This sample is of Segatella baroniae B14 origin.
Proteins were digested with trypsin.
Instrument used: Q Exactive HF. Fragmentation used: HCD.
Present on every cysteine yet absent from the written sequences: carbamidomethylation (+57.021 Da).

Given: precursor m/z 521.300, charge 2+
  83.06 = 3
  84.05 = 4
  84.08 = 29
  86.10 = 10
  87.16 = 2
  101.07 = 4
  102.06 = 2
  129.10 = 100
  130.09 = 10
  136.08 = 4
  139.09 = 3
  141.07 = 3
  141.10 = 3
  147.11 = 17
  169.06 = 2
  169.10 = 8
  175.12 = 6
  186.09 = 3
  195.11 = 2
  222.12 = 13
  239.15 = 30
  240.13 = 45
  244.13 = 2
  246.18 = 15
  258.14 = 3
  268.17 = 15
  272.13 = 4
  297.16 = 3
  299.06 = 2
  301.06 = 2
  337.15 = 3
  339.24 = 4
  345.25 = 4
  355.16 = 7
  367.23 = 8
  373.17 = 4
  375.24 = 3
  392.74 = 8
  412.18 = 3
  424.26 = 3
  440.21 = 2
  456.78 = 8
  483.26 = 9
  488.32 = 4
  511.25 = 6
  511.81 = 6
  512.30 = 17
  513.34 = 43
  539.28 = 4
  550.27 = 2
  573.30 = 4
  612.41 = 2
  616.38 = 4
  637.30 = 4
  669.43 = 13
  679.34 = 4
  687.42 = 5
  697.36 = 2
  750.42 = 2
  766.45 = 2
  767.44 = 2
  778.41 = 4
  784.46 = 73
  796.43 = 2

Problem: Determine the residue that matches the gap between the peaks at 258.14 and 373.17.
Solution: Difference 115.03, in line with aspartate (D) (residue mass 115.03).

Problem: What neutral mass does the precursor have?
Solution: 1040.585 Da, i.e. (m/z − 1.00728) × 2.

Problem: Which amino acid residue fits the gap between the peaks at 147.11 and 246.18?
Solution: Gap 99.07: valine (V), residue mass 99.07.

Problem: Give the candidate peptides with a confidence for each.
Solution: EKDGVPAVVK - 0.99

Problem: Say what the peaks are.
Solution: 84.05 [immonium E-H2O], 84.08 [immonium K-NH3], 102.06 [a1], 129.10 [y1-H2O], 130.09 [y1-NH3], 141.10 [internal PA-CO], 147.11 [y1], 169.10 [internal PA], 240.13 [b2-H2O], 244.13 [internal KD], 246.18 [y2], 258.14 [b2], 268.17 [internal VPA], 272.13 [internal DGV], 345.25 [y3], 355.16 [b3-H2O], 367.23 [internal VPAV], 373.17 [b3], 412.18 [b4-H2O], 456.78 [y9^2], 512.30 [precursor-H2O^2], 513.34 [y5], 612.41 [y6], 669.43 [y7], 679.34 [b7-H2O], 697.36 [b7], 766.45 [y8-H2O], 778.41 [b8-H2O], 784.46 [y8]

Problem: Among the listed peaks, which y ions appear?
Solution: y1, y2, y3, y5, y6, y7, y8 and y9.

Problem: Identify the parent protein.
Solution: Large ribosomal subunit protein uL2 (rplB, D8E058), residues 70 to 79.

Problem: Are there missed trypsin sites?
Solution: The count is 1, after K2.